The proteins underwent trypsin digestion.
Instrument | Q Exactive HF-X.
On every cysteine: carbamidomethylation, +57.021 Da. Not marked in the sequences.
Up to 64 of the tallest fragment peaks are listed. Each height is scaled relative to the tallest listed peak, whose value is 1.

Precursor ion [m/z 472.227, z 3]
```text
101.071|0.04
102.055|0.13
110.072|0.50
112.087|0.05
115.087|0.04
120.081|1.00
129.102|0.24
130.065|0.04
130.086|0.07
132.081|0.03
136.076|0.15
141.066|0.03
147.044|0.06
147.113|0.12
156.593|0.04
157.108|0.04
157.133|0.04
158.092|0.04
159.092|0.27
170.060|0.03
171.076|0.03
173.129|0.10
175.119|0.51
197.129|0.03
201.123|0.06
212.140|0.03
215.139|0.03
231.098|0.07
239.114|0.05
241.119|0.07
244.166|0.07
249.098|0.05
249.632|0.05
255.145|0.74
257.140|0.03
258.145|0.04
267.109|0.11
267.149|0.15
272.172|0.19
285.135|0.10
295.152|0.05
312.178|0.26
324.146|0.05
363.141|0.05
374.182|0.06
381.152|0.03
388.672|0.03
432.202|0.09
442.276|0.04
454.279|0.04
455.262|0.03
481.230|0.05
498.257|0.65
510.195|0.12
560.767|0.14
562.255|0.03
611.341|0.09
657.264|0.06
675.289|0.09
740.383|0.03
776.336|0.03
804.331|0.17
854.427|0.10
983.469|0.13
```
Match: FFHENEIWHR
How sure: very high
Other candidates: -
Calculated mass: 1413.6578 Da | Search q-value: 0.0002 | Neutral mass: 1413.659 Da
Assignments: {"y1": 175.119, "y2": 312.178, "y2²⁺": 156.593, "y3": 498.257, "y3²⁺": 249.632, "y4": 611.341, "y5": 740.383, "y6": 854.427, "y7": 983.469, "y8²⁺": 560.767, "y8³⁺": 374.182, "b3": 432.202, "b5": 675.289, "b6": 804.331, "y1-H2O": 157.108, "y1-NH3": 158.092, "y2-NH3": 295.152, "y3-NH3": 481.230, "y3-NH3²⁺": 241.119, "a2": 267.149, "a6": 776.336, "int(HE-CO)": 239.114, "int(HE-H2O)": 249.098, "int(FH-CO)": 257.140, "int(HE)": 267.109, "int(FH)": 285.135, "int(WH)": 324.146, "int(HEN-H2O)": 363.141, "int(HEN)": 381.152, "int(HENE)": 510.195, "immonium E": 102.055, "immonium H": 110.072, "immonium R-NH3": 112.087, "immonium F": 120.081, "immonium W": 159.092}